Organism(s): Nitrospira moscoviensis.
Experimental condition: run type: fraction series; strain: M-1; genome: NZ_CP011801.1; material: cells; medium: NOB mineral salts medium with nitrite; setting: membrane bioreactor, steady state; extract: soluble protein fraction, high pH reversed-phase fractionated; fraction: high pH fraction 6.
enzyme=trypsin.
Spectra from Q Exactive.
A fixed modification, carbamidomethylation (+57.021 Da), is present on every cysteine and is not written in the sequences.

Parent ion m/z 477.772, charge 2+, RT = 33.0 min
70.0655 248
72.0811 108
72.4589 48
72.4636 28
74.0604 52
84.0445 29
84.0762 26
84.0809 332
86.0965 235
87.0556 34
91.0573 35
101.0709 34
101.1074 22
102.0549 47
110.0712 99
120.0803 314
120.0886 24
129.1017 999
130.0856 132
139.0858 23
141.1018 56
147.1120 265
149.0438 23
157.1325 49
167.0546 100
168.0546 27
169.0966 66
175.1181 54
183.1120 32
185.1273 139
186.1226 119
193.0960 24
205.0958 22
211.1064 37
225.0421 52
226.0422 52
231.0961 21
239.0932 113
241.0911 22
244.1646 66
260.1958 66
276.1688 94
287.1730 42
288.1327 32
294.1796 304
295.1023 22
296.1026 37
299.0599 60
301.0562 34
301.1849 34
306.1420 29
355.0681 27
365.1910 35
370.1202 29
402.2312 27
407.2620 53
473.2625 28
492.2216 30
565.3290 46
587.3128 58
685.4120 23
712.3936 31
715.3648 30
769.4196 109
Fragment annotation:
147.1120  y1
260.1958  y2
407.2620  y3
565.3290  y5
712.3936  y6
769.4196  y7
186.1226  b2
129.1017  y1-H2O
130.0856  y1-NH3
169.0966  b2-NH3
288.1327  internal FGT-H2O
306.1420  internal FGT
74.0604  immonium T
84.0809  immonium K-NH3
86.0965  immonium L/I
101.1074  immonium K
120.0803  immonium F
Putative peptide: GKGFGTFLK
Estimated confidence: 99%
Other possibilities: n/a
Molecular formula: C46H71N11O11
Calculated mass: 953.5335 Da
Share of listed intensity explained: 53%
Backbone bonds with an ion: 6 of 8
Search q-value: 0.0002
From protein: IPT/TIG domain-containing protein (NITMOv2_2480, A0A0K2GD69)
Protein positions: 423-431
Taxon: Nitrospira moscoviensis